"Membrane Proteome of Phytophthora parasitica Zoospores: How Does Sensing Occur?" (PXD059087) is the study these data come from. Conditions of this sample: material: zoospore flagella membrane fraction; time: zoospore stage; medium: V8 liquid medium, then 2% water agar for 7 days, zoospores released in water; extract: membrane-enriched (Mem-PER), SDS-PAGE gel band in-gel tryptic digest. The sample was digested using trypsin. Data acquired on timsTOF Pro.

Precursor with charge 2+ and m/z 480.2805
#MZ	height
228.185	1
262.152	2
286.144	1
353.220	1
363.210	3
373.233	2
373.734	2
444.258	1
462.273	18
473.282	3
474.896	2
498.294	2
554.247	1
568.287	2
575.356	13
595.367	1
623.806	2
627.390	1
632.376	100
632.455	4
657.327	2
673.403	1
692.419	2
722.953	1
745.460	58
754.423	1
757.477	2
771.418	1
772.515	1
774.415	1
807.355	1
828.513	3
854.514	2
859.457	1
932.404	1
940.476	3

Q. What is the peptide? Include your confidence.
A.
1. DVIGLVTSR, probability 99%

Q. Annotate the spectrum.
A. y(2) = 262.152, y(7) 2+ = 373.233, y(4)-H2O = 444.258, y(4) = 462.273, b(5) = 498.294, y(5) = 575.356, y(6) = 632.376, y(7) = 745.460